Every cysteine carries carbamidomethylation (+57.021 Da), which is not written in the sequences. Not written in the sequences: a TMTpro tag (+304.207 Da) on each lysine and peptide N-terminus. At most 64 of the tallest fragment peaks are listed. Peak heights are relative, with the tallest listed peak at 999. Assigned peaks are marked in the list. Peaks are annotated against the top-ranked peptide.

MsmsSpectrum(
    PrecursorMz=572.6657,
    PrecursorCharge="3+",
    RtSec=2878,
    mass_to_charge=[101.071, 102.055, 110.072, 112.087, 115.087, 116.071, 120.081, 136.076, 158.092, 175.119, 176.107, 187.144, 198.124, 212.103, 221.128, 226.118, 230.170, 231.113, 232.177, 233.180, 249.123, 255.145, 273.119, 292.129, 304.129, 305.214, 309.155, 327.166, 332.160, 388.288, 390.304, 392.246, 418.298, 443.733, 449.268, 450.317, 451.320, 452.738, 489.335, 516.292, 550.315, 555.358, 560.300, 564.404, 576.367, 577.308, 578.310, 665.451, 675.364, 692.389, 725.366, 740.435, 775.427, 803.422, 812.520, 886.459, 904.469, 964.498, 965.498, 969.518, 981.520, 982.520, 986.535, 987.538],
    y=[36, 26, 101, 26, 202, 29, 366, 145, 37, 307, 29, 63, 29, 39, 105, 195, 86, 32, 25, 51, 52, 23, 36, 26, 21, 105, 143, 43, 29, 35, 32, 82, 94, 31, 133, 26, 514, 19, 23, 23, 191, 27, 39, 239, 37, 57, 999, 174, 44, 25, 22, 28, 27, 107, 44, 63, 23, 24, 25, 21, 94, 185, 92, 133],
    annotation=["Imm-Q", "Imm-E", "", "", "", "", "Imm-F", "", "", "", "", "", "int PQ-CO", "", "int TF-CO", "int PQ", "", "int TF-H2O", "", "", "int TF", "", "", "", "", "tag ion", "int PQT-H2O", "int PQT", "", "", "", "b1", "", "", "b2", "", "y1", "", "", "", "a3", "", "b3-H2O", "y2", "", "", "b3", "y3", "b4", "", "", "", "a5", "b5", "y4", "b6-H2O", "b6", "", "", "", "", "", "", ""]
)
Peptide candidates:
* SGEPQTFTLK	firm, 99%
Formula: C65[13C]14H128N14[15N]4O23; Calculated mass: 1714.9751 Da; Explained intensity: 62%; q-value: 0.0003; From protein: Integrin beta-1 (ITGB1, P05556)

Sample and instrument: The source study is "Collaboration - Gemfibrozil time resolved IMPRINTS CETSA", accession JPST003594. The specimen is from Homo sapiens. Recorded for this sample: strain: PC3; fraction: 12. Cleavage enzyme: trypsin. These are HCD spectra acquired on Q Exactive.